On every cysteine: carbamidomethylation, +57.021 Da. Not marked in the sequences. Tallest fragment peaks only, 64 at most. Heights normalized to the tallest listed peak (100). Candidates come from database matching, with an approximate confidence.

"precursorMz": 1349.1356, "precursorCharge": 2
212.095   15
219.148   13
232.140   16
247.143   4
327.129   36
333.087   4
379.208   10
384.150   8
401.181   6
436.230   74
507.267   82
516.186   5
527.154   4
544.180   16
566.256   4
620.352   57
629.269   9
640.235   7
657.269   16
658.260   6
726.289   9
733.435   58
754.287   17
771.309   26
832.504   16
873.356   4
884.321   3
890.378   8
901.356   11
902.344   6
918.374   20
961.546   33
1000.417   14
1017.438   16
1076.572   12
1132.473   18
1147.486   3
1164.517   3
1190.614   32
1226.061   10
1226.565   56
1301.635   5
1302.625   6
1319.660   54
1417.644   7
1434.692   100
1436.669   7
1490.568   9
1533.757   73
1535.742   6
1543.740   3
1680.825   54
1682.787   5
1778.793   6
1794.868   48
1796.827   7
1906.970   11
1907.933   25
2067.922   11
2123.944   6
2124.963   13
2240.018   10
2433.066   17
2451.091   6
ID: FVPNDGCLNFVDENDEVLLAGFGR
Chance of being right: 99%
Other possibilities: none close
Precursor error: +1.0 ppm
Share of listed intensity explained: 73%
Bonds covered: 18 of 23
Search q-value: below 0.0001
Protein match: 40S ribosomal protein S23 (SMACR_02312, A0A8S8ZYY4)
Peptide ends: one end was not made by the enzyme
Fragment ions: y2 = 232.140 | y3 = 379.208 | y4 = 436.230 | y5 = 507.267 | y6 = 620.352 | y7 = 733.435 | y8 = 832.504 | y9 = 961.546 | y10 = 1076.572 | y11 = 1190.614 | y12 = 1319.660 | y13 = 1434.692 | y14 = 1533.757 | y15 = 1680.825 | y16 = 1794.868 | y17 = 1907.933 | y20 = 2240.018 | y22++ = 1226.061 | b2 = 247.143 | b9 = 1017.438 | b10 = 1164.517 | y12-H2O = 1301.635 | y12-NH3 = 1302.625 | y13-NH3 = 1417.644 | b9-NH3 = 1000.417 | b10-NH3 = 1147.486 | a2 = 219.148 | internal-PND = 327.129 | internal-DGC = 333.087 | internal-PNDG = 384.150 | internal-PNDGC = 544.180 | internal-PNDGCL = 657.269

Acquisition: This sample is of Sordaria macrospora origin. The sample: strain: R19027 (wild type); genotype: wild type; genome: PRJNA391581; material: mycelium; time: 7 days; medium: BMM liquid medium; method: trypsin digestion, pH 8. Protein cleavage by trypsin.